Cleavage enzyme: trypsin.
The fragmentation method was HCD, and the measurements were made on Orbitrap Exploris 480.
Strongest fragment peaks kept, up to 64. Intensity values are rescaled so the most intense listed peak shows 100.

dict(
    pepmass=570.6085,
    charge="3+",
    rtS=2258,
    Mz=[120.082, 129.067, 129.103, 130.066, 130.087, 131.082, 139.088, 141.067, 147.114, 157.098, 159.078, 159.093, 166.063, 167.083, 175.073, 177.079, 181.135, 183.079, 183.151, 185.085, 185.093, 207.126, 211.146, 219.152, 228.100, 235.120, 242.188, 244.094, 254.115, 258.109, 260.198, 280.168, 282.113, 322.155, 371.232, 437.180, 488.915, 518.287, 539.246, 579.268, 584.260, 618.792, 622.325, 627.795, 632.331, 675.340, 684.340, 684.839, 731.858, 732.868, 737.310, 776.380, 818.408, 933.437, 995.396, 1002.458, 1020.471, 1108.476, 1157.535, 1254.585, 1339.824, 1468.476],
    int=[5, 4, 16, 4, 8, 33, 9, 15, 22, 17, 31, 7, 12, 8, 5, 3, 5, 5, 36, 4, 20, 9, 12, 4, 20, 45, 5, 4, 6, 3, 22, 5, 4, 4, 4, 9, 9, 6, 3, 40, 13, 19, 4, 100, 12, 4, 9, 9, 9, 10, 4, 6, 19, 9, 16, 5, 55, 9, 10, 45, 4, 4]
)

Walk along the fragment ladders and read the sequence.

The precursor, m/z 570.6085 with charge state 3+, has neutral mass 1708.804 Da.

y ladder (C-terminus first), start = water + proton (19.018):
y1 147.114: +128.096 = K
y2 260.198: +113.084 = L/I
y4 518.287: +258.089 = perhaps E + E
y5 632.331: +114.044 = N
y6 818.408: +186.077 = W
y7 933.437: +115.029 = D
y8 1020.471: +87.034 = S
y9 1157.535: +137.064 = H
y10 1254.585: +97.050 = P
Spacing between the final y ion and MH+: 455.23 = a stretch that the mass alone does not identify

Result: <455.23>PHSDWN<258.089>LK, incomplete where a mass is shown. Read L as L or I.

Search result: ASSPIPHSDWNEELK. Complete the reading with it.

ASSPI accounts for the 455.23 gap (calc. 455.238).
EE accounts for the 258.089 gap (calc. 258.085).
The peptide's calculated mass is 1708.806 Da.

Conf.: very strong
Fragment assignments:
- y10^2, 627.795
- y8, 1020.471
- PH internal, 235.120
- y10, 1254.585
- y9^2, 579.268
- PI-CO internal, 183.151
- a2, 131.082
- b2, 159.078
- y2, 260.198
- y1, 147.114
- b3-H2O, 228.100
- SP internal, 185.093
- y10-H2O^2, 618.792
- y6, 818.408
- SP-CO internal, 157.098
- y1-H2O, 129.103
- b2-H2O, 141.067
- PI internal, 211.146
- y5, 632.331
- y12^2, 732.868
- y9, 1157.535
- y7, 933.437
- PH-CO internal, 207.126
- y11^2 iso1, 684.839
- y12^3, 488.915
- PHSD internal, 437.180
- y11^2, 684.340
- y1-NH3, 130.087
- SP-H2O internal, 167.083
- Imm-W, 159.093
- y4, 518.287
- y13^2, 776.380
- SS internal, 175.073
- y2-H2O, 242.188
- y8-H2O, 1002.458
- PHS internal, 322.155
- NE internal, 244.094
- y3-H2O, 371.232
- y11-H2O^2, 675.340
- PHSDWN internal, 737.310